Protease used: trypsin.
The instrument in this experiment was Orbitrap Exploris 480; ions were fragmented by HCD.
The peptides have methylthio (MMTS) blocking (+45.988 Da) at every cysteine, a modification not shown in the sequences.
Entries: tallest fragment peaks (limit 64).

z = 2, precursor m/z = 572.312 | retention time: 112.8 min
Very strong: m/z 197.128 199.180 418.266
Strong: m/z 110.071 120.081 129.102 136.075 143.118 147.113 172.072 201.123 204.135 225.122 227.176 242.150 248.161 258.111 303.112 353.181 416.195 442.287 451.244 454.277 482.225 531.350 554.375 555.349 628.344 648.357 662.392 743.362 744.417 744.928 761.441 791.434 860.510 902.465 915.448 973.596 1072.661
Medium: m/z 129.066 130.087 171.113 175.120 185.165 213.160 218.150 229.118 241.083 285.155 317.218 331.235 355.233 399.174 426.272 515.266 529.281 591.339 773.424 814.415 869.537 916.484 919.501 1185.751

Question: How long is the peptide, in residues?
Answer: The peptide is 10 residues long.

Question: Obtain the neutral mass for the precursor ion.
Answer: From (m/z − 1.00728) × 2 we get 1142.609 Da.

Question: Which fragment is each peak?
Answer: y1 +K (147.113) | y2 +T (248.161) | y4 +GL (418.266) | y5 +L (531.350) | y6 +M (662.392) | y7 +E (791.434) | y8 +Q (919.501) | b2 +(-17.03)-QI (225.122) | b3 +Q (353.181) | b4 +E (482.225) | y1-18 (129.102) | y1-17 (130.087) | y7-18 (773.424) | y8-17 (902.465) | y8-18^2 (451.244) | a2 (197.128)

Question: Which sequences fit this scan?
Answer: (-17.03)-QIQEMLGLTK
Probability: 0.99
Probable co-eluting peptide: LLGNMIVIVLGHHLGK (3+, m/z 572.01): y2 (204.135) | b2 (227.176) | y3 (317.218) | y4 (454.277) | b5 (529.281) | y5 (591.339) | y6 (648.357) | y7 (761.441) | y8 (860.510) | y9 (973.596) | y10 (1072.661) | y11 (1185.751)